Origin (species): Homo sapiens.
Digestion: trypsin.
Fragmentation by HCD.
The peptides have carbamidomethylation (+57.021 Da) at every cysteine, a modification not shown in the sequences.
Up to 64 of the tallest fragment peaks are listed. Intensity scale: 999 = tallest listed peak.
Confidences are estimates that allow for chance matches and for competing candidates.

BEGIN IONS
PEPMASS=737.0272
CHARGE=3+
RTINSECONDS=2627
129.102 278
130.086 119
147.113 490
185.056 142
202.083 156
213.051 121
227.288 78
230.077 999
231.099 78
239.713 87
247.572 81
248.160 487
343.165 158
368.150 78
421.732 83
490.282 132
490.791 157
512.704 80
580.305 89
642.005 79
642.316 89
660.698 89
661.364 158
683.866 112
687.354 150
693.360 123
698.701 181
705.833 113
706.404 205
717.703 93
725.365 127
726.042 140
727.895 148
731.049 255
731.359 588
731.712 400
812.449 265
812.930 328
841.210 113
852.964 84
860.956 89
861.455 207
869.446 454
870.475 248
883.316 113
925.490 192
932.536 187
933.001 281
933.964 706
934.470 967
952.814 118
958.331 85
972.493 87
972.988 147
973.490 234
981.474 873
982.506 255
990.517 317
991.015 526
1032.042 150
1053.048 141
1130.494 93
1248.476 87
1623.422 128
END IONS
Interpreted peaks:
129.102,y_1-H2O+
130.086,y_1-NH3+
147.113,y_1+
202.083,a_2+
213.051,b_2-NH3+
230.077,b_2+
248.160,y_2+
343.165,b_3+
490.282,y_8++
731.359,precursor-NH3+++
869.446,y_14++
933.964,y_15++
934.470,y_15++ iso1
981.474,b_16++
990.517,y_16++
991.015,y_16++ iso1
Peptide call: DNLENPDFREIRSFVETK
Confidence: 0.90
PTMs: none
Elemental formula: C96H149N27O33
Precursor mass error: -9.7 ppm
Protein match: 1-phosphatidylinositol 4,5-bisphosphate phosphodiesterase gamma-2 (PLCG2, P16885)
Location: 945-962
Measured neutral mass: 2208.060 Da